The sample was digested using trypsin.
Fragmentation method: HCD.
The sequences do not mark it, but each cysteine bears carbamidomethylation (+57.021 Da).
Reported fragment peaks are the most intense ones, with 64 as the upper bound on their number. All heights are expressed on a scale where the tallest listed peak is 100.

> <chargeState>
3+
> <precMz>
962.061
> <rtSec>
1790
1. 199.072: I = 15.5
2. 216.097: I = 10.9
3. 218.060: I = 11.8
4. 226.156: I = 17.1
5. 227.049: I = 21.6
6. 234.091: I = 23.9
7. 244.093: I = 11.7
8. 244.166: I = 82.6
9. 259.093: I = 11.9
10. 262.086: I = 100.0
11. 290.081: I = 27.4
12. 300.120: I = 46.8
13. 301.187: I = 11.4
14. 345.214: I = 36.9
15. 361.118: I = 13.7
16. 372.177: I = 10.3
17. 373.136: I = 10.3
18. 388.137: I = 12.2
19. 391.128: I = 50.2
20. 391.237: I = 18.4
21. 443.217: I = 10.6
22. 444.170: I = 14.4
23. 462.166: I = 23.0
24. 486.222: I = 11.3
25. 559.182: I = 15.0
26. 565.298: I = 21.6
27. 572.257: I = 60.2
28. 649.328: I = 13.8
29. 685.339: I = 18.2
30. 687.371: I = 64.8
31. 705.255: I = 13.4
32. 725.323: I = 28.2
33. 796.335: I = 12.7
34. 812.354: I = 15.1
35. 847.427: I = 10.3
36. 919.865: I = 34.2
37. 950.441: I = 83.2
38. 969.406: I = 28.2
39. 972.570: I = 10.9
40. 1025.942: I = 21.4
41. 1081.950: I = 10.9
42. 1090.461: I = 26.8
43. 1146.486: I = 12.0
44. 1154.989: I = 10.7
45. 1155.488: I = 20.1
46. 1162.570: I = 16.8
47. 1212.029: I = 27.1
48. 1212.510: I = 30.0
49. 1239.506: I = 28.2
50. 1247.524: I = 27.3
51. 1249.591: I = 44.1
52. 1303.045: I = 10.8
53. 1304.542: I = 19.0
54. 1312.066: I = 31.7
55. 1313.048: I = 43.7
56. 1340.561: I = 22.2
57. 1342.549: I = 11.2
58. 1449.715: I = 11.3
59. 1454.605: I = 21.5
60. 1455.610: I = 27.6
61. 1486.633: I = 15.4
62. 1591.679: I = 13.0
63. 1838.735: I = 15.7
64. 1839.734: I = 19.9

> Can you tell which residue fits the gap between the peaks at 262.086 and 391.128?
With a residue mass of 129.043, glutamate (E) matches the gap of 129.042.

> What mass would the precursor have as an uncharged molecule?
2883.161 Da, where the mass equals 3 times (m/z − 1.00728).

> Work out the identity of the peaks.
y2 at 244.166, y3 at 345.214, y5 at 565.298, y6 at 725.323, y8 at 950.441, y10 at 1239.506, y11 at 1340.561, y12 at 1454.605, y13 at 1591.679, y13++ at 796.335, y15 at 1838.735, y15++ at 919.865, y16++ at 969.406, y17++ at 1025.942, y18++ at 1090.461, y19++ at 1154.989, y21++ at 1247.524, b2 at 262.086, b3 at 391.128, b4 at 462.166, b6 at 705.255, y2-H2O at 226.156, y18-NH3++ at 1081.950, y19-NH3++ at 1146.486, y22-H2O++ at 1303.045, b5-NH3 at 559.182, a2 at 234.091, int(NT) at 216.097, int(CG) at 218.060, int(NE) at 244.093, int(EE) at 259.093, int(CE) at 290.081, int(CEA) at 361.118, int(EEL) at 372.177, int(NEE) at 373.136, int(EANE) at 444.170, int(NEEL) at 486.222, y19++ isotope at 1155.488, y12 isotope at 1455.610, y15 isotope at 1839.734

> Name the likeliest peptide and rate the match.
TCEANEELVSCHNTCEPQCGYTPK
Probability correct: 99%

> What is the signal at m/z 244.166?
The identity of the m/z 244.166 peak is y2: the last 2 residues (PK), charge 1+.

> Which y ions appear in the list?
y2, y3, y5, y6, y8, y10, y11, y12, y13, y15, y16, y17, y18, y19 and y21.

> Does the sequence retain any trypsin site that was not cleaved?
Zero.

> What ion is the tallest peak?
mz=262.086; ion=b2; description=the first 2 residues (TC), charge 1+